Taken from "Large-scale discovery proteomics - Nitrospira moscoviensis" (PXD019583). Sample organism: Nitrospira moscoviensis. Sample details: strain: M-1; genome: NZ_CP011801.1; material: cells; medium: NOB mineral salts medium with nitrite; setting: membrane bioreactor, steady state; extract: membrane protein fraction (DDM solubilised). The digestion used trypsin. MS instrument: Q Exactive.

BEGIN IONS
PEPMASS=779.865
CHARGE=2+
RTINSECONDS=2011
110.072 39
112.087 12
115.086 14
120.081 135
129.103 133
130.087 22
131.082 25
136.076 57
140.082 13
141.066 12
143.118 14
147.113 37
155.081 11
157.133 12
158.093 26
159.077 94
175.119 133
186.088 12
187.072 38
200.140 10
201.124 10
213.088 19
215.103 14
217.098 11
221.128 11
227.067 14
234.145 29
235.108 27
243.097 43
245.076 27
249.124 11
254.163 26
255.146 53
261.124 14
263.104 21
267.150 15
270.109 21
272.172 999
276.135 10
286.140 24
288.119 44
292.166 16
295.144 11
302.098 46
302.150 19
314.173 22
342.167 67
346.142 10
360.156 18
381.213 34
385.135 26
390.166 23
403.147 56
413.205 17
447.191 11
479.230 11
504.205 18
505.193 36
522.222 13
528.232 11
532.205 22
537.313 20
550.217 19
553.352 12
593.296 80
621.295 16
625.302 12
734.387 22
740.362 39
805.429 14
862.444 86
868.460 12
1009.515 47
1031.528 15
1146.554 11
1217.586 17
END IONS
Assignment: TGEDFFGALYADPR (prob. 99%)
Modified residues: none | Formula: C71H99N17O23 | Theoretical neutral mass: 1557.7100 Da | Explained intensity: 69% | Bonds covered: 10 of 13 | From protein: Tetracenomycin polyketide synthesis 8-O-methyl transferase TcmO (tcmO, A0A0K2GC41) | Protein positions: 128-141 | Species: Nitrospira moscoviensis | Order taken from the database: T1-G2, Y10-D12
Matched peaks: 112.09 = immonium R-NH3; 120.08 = immonium F; 131.08 = a2; 136.08 = immonium Y; 141.07 = b2-H2O; 158.09 = y1-NH3; 159.08 = b2; 175.12 = y1; 187.07 = int(GE); 213.09 = int(DP); 227.07 = int(ED-H2O); 235.11 = int(YA); 245.08 = int(ED); 254.16 = y2-H2O; 255.15 = y2-NH3; 263.10 = int(DF); 267.15 = int(FF-CO); 270.11 = b3-H2O; 272.17 = y2; 276.14 = int(FGA); 288.12 = b3; 295.14 = int(FF); 302.10 = int(GED); 385.14 = b4-H2O; 403.15 = b4; 447.19 = int(YADP); 522.22 = a5; 532.21 = b5-H2O; 550.22 = b5; 621.30 = y5; 734.39 = y6; 805.43 = y7; 862.44 = y8; 1009.52 = y9